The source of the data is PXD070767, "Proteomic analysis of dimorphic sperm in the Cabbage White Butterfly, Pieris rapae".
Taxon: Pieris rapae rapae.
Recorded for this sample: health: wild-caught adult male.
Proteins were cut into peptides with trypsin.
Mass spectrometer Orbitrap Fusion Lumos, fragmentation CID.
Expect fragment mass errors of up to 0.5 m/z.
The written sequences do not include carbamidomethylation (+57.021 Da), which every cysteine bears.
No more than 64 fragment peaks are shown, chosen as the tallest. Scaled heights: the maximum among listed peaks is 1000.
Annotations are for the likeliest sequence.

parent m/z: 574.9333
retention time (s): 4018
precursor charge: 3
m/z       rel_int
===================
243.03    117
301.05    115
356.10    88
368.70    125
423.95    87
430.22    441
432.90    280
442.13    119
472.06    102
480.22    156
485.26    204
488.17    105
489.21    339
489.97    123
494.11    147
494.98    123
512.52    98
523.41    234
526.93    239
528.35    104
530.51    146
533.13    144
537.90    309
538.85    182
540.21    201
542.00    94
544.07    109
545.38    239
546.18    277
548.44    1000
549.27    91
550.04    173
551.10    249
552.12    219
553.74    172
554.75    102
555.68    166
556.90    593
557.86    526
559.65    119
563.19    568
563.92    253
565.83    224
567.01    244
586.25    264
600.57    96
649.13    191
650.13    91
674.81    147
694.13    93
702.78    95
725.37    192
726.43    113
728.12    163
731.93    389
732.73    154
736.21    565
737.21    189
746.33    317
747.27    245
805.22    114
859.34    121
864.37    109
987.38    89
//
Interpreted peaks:
ion	m/z
y3	301.05
y5	489.21
y6	649.13
y7	736.21
y7²⁺	368.70
y8	864.37
y8²⁺	432.90
y10²⁺	553.74
b2	243.03
b3	356.10
b6	746.33
b7	859.34
b7²⁺	430.22
b8	987.38
b9²⁺	537.90
y6 iso1	650.13
y7 iso1	737.21
Candidate peptides:
1. IEICTELQSCGMGPK (99%)
Measured neutral mass: 1721.778 Da